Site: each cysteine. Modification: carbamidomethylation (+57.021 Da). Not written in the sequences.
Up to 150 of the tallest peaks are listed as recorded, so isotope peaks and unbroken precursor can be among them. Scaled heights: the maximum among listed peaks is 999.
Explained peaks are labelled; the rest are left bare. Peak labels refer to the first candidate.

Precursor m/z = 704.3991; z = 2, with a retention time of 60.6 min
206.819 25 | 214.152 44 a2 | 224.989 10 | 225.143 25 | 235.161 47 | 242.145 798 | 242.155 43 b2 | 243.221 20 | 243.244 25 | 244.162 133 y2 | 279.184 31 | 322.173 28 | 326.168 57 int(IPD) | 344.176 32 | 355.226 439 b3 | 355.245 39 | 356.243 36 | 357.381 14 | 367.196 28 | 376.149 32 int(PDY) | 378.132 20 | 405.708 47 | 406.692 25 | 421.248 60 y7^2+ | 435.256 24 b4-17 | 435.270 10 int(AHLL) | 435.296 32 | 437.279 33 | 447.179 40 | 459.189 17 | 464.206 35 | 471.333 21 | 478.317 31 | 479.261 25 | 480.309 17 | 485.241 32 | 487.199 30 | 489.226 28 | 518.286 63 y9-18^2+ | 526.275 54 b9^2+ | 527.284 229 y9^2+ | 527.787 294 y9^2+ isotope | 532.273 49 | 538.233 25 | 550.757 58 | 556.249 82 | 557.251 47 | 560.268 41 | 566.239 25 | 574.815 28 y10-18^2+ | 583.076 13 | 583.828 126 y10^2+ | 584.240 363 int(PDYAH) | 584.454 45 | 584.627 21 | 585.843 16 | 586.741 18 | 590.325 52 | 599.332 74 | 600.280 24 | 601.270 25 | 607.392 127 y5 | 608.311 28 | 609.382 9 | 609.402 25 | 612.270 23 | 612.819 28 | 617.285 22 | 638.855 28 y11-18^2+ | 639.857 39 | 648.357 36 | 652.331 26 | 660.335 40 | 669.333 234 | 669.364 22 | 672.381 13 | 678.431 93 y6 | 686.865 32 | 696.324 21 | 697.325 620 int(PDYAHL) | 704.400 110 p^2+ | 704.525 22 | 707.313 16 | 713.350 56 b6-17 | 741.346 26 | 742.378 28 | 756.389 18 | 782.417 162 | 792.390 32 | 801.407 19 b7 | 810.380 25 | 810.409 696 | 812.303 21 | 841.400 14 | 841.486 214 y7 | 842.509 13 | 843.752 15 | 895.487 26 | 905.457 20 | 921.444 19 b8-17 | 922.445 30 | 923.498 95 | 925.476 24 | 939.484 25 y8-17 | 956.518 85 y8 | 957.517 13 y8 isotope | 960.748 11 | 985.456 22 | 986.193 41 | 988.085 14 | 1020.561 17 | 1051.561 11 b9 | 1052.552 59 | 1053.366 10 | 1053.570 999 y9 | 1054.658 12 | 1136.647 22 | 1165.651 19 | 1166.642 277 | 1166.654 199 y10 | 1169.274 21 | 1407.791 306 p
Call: IQIPDYAHLLPK (very high)
Modified residues: none
Formula: C67H106N16O17
Monoisotopic mass: 1406.7922 Da
Explained intensity: 52%
Cleavages seen: 8 of 11
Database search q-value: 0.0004
Observed mass: 1406.784 Da

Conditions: The digesting enzyme was trypsin.